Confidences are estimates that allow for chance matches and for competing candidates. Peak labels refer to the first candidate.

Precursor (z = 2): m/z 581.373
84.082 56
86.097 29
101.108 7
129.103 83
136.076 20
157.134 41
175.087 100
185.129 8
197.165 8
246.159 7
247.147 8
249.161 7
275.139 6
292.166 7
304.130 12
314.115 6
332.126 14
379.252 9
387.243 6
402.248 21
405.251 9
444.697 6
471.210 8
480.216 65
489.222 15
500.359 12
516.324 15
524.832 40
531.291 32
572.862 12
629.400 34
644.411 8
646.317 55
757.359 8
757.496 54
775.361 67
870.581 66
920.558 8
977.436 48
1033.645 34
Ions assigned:
500.359	y(4)
629.400	y(5) +E
757.496	y(6) +K
379.252	y(6)^2
870.581	y(7) +L
1033.645	y(8) +Y
292.166	b(2) +KY
405.251	b(3) +L
275.139	b(2)-NH3
387.243	b(3)-H2O
516.324	b(4)-NH3
101.108	a(1)
572.862	prec-NH3^2
84.082	immonium K-NH3
86.097	immonium L/I
136.076	immonium Y
Matches:
* KYLKEVLRI (prob. 99%)
Mods: none
Elemental formula: C55H96N14O13
Calculated monoisotopic mass: 1160.7281 Da
Intensity explained: 36%
Cleavages seen: 5 of 8
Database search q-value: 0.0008
Taxon: Homo sapiens

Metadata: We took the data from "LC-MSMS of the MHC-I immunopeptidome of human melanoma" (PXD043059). Organism of origin: Homo sapiens. The sample: extract: MHC class I immunoprecipitated peptides. No protease was used to prepare these peptides. The data come from orbitrap.